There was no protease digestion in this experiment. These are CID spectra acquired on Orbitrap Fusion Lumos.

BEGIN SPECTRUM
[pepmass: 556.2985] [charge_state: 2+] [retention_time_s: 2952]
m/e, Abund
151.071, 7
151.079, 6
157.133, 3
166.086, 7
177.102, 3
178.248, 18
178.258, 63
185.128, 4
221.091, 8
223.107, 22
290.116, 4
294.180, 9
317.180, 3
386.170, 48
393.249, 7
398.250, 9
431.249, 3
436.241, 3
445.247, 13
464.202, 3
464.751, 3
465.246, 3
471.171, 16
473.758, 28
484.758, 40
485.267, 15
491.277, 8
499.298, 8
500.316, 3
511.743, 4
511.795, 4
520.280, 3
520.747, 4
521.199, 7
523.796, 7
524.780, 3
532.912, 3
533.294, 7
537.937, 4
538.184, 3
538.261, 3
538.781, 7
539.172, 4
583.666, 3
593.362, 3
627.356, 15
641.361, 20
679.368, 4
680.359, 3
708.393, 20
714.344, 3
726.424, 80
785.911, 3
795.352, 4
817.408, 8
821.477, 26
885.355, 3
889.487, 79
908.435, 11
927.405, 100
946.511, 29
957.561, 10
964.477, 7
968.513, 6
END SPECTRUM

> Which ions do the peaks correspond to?
y1 +F 166.09; y2 +G 223.11; y3 +Y 386.17; y6 +TQV 714.34; b3 +RQI 398.25; b4 +T 499.30; b5 +Q 627.36; b6 +V 726.42; b7 +Y 889.49; b7^2 445.25; b8 +G 946.51; b8^2 473.76; b7-H2O^2 436.24; b8-H2O^2 464.75; b8-NH3^2 465.25; int. YG 221.09

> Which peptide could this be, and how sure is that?
#1 RQITQVYGF - 0.99

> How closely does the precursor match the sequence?
Calculation gives m/z 556.2984, hence an error of +0.2 ppm.

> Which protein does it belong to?
Serine/threonine-protein phosphatase 6 catalytic subunit (PPP6C, O00743), residues 117 to 125; it is shared, with other genes numbering 3.

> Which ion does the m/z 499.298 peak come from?
mz=499.298; ion=b4; description=the first 4 residues (RQIT), charge 1+